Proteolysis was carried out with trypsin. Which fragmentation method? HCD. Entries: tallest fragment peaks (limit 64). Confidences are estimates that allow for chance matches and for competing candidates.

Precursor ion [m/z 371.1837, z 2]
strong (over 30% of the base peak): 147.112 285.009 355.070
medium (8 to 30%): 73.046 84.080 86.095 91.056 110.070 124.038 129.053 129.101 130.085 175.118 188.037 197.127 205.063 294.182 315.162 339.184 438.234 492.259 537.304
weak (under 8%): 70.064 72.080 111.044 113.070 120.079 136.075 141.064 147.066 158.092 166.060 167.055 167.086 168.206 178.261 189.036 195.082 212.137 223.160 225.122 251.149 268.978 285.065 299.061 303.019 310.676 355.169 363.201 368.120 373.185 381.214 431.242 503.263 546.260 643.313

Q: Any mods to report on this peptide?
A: Modified: yes (oxidation on M2).

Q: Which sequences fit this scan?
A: GM(ox)VGSFK
ID confidence: very strong

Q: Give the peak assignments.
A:
- y1+, 147.112
- y2+, 294.182
- y3+, 381.214
- y4+, 438.234
- y5+, 537.304
- b2+, 205.063
- y1-H2O+, 129.101
- y1-NH3+, 130.085
- y3-H2O+, 363.201
- b2-CH4SO+, 141.064
- parent-CH4SO++, 339.184
- imm V, 72.080
- imm K-NH3, 84.080
- imm F, 120.079

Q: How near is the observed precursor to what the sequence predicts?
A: m/z calculated: 371.1836. Resulting error: +0.2 ppm.

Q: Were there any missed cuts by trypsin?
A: It has none.

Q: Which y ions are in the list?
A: y1, y2, y3, y4 and y5.

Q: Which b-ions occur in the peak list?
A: b2.